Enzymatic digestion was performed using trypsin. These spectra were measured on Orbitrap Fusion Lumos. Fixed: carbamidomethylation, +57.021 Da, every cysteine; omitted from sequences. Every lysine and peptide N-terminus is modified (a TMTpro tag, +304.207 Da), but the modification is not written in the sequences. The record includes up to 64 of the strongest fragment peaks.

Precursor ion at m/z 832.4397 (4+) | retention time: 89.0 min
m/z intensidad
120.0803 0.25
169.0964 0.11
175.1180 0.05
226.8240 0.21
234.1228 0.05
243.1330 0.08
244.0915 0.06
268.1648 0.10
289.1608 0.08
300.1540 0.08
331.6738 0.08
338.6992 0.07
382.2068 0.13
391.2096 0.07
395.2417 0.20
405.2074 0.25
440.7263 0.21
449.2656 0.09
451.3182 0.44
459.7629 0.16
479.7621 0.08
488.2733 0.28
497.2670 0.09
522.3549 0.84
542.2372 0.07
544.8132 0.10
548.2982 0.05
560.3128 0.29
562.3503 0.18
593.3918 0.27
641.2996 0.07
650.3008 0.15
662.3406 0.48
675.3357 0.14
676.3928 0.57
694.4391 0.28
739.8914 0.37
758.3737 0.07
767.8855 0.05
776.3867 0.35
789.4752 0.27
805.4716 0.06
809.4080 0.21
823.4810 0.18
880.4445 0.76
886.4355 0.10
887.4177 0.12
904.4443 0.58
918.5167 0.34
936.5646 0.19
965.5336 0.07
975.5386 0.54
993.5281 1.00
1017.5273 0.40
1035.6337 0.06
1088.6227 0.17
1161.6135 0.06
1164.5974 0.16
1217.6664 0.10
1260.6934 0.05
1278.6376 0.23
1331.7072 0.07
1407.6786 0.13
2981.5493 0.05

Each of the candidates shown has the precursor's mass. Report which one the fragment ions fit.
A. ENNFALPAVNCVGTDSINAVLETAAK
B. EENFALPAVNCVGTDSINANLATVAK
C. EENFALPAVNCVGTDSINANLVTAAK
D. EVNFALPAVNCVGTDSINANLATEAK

Selected: A, ENNFALPAVNCVGTDSINAVLETAAK.

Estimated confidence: 99%
What each peak is: 120.0803 -> imm. F, 169.0964 -> int(PA), 243.1330 -> int(LE), 268.1648 -> int(PAV), 382.2068 -> int(PAVN), 451.3182 -> y1, 522.3549 -> y2, 542.2372 -> int(PAVNC), 548.2982 -> b2, 593.3918 -> y3, 662.3406 -> b3, 694.4391 -> y4, 805.4716 -> y5-H2O, 809.4080 -> b4, 823.4810 -> y5, 880.4445 -> b5, 936.5646 -> y6, 965.5336 -> a6, 993.5281 -> b6, 1035.6337 -> y7, 1161.6135 -> b8, 1260.6934 -> b9
Further peaks fit a co-eluting peptide: SGLNLEGLENFIQTDASINR, 3+, precursor 832.44. Ions: 175.1180 -> y1, 289.1608 -> y2, 449.2656 -> b2, 560.3128 -> y5, 562.3503 -> b3, 675.3357 -> y6, 676.3928 -> b4, 776.3867 -> y7, 789.4752 -> b5, 904.4443 -> y8, 918.5167 -> b6, 975.5386 -> b7, 1017.5273 -> y9, 1088.6227 -> b8, 1164.5974 -> y10, 1217.6664 -> b9, 1278.6376 -> y11, 1331.7072 -> b10, 1407.6786 -> y12